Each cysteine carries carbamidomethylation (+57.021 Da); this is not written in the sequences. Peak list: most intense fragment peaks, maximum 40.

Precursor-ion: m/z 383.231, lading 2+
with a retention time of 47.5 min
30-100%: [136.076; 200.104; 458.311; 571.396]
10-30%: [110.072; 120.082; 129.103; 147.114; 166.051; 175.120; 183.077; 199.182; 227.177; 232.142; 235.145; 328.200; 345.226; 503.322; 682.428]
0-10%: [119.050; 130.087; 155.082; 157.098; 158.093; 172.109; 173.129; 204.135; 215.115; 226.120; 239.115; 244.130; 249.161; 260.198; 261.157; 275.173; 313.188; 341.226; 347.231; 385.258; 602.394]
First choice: YVGVSLK (confidence 99%)
Modified residues: none; Molecular formula: C36H60N8O10; Monoisotopic mass: 764.4432 Da; Backbone bonds with an ion: 5 of 6; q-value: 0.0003; Taxon: Candida albicans
Fragment annotation: 129.103: y1-H2O; 130.087: y1-NH3; 136.076: imm. Y; 147.114: y1; 226.120: int GVS-H2O; 235.145: a2; 244.130: int GVS; 260.198: y2; 347.231: y3; 503.322: y5; 602.394: y6

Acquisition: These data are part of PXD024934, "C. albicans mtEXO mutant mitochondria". This one is from Candida albicans. Experimental condition: material: isolated mitochondria; extract: FASP trypsin digest. Enzyme: trypsin. The mass spectrometer used was LTQ Orbitrap Elite, with HCD as the fragmentation method.